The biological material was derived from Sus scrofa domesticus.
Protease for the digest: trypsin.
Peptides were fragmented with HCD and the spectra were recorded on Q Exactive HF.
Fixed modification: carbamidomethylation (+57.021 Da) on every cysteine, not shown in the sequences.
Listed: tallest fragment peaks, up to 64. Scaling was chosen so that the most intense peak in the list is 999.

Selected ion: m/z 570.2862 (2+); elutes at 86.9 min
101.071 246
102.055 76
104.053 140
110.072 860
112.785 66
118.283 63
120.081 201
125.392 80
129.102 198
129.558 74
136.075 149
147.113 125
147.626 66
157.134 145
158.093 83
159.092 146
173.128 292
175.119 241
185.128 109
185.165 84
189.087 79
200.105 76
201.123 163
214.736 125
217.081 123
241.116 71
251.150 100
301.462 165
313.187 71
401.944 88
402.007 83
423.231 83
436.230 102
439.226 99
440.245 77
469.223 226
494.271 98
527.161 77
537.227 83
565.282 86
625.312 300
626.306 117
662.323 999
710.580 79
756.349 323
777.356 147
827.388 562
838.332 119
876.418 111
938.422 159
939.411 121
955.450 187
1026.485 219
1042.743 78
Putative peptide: LAQAMMAFTR
Est. probability: 99%
Monoisotopic mass: 1138.5627 Da
Matched intensity: 38%
Bond coverage: 8 of 9
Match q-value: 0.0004
Residues whose order the peaks leave open: F8-T9
Fragment matches:
- 101.071: immonium Q
- 104.053: immonium M
- 120.081: immonium F
- 157.134: a2+
- 158.093: y1-NH3+
- 175.119: y1+
- 185.128: b2+
- 313.187: b3+
- 423.231: y3+
- 469.223: y8-H2O++
- 494.271: y4+
- 625.312: y5+
- 756.349: y6+
- 827.388: y7+
- 938.422: y8-NH3+
- 955.450: y8+
- 1026.485: y9+